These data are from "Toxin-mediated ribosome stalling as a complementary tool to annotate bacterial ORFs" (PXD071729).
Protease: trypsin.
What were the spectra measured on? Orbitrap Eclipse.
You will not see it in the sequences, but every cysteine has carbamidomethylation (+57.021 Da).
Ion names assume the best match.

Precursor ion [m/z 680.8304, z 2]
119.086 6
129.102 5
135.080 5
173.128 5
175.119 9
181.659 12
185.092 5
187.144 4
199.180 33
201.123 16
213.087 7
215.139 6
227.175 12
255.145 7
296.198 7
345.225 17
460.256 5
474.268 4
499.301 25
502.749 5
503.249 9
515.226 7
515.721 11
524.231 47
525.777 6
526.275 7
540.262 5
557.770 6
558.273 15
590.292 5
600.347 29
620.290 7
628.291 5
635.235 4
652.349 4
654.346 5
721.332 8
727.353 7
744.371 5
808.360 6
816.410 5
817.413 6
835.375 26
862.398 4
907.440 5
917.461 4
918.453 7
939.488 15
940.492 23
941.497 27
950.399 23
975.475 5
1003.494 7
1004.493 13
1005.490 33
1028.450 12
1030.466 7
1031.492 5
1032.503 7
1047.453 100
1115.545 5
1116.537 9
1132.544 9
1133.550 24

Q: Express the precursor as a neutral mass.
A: Mass (neutral) 1359.646 Da, computed as (m/z − 1.00728) × 2.

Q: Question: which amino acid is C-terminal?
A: The residue is arginine (R).

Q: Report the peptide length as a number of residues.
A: 12 residues in total.

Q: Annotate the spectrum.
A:
* 175.119 = y1 +R
* 345.225 = y3 +LG
* 460.256 = y4 +D
* 620.290 = y5 +C
* 721.332 = y6 +T
* 835.375 = y7 +N
* 950.399 = y8 +D
* 1047.453 = y9 +P
* 524.231 = y9++
* 201.123 = b2 +LS
* 515.226 = y9-H2O++
* 515.721 = y9-NH3++
* 296.198 = b3-H2O
* 173.128 = a2

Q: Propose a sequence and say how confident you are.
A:
- LSIPDNTCDLGR (secure)

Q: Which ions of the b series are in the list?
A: b2.